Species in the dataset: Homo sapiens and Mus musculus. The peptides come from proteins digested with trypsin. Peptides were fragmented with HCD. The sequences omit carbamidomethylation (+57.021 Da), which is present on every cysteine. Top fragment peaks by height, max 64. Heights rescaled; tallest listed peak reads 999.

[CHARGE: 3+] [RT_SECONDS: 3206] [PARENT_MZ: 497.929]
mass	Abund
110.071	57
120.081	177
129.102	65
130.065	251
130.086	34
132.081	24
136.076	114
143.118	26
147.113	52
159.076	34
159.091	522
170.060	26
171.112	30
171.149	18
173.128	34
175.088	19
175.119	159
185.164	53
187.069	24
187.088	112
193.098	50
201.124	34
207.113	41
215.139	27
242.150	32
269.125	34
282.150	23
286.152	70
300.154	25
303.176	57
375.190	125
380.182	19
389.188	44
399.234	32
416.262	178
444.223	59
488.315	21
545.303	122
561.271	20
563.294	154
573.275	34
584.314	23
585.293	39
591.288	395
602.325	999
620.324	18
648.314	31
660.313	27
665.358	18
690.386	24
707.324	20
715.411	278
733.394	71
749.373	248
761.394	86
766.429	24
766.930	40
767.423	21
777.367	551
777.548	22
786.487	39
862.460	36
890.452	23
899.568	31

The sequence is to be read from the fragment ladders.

Precursor m/z = 497.929, charge = 3+, neutral mass = 1490.765 Da.

y ladder from the C-terminus, baseline water + proton = 19.018:
y1 175.119: +156.101 = R
y2 303.176: +128.057 = Q
y3 416.262: +113.086 = L/I
y4 545.303: +129.041 = E
y5 602.325: +57.022 = G
y6 715.411: +113.086 = L/I
MH+ minus the last y ion: 776.36 = a gap, not read here

We read the b series from the N-terminus, starting from a proton (1.007):
b2 286.152: +285.145 = tentatively E + R, or V + W, order unknown
b4 444.223: +158.071 = tentatively A + S, or G + T, order unknown
b5 591.288: +147.065 = F
b6 777.367: +186.079 = W
b7 890.452: +113.085 = L/I

These steps get as far as <gap 285.145><gap 158.071>FWLGELQR, leaving the gaps open. Mass does not tell L from I, so L stands for either.

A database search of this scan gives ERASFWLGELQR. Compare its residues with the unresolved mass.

The gap of 285.145 is ER, calculated 285.144.
The gap of 158.071 is AS, calculated 158.069.
The whole peptide comes to 1490.763 Da, against 1490.765 measured.

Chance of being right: 99%
Matched peaks: {"y1": 175.119, "y2": 303.176, "y3": 416.262, "y4": 545.303, "y5": 602.325, "y6": 715.411, "b2": 286.152, "b4": 444.223, "b5": 591.288, "b6": 777.367, "b6^2": 389.188, "b7": 890.452, "y3-17": 399.234, "y5-18": 584.314, "y5-17": 585.293, "b2-17": 269.125, "b5-18": 573.275, "b6-18^2": 380.182, "a5": 563.294, "a6": 749.373, "a7": 862.460, "int(LG-28)": 143.118, "int(AS)": 159.076, "int(LG)": 171.112, "int(LQ)": 242.150, "int(LGE)": 300.154, "imm F": 120.081, "imm W": 159.091}